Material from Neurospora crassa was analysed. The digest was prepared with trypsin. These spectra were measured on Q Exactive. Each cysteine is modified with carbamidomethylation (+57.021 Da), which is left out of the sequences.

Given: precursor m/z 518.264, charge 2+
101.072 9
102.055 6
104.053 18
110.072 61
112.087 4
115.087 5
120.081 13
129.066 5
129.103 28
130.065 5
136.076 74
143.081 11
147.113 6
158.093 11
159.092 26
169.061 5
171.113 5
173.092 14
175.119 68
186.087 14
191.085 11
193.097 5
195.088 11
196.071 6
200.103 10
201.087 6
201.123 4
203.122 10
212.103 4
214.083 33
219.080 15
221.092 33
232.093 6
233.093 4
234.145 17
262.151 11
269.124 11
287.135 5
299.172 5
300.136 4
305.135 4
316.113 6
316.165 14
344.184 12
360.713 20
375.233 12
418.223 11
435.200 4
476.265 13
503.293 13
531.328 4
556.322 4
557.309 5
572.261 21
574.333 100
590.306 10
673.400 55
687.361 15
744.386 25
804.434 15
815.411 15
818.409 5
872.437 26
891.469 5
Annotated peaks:
| m/z | ion |
|---|---|
| 574.33 | y5 |
| 175.12 | y1 |
| 673.40 | y6 |
| 214.08 | b3-H2O |
| 104.05 | imm M |
| 804.43 | y7 |
| 503.29 | y4 |
| 375.23 | y3 |
| 262.15 | y2 |
| 158.09 | y1-NH3 |
| 101.07 | imm Q |
| 232.09 | b3 |
| 299.17 | VAQ internal |
| 557.31 | y5-NH3 |
| 891.47 | y8 |
| 112.09 | imm R-NH3 |
| 556.32 | y5-H2O |
Proposed peptide: GSSMVAQISR, high
Theoretical neutral mass: 1034.5179 Da | Cleavages seen: 8 of 9 | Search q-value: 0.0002 | Species: Neurospora crassa | Order not shown by the fragments: G1-S2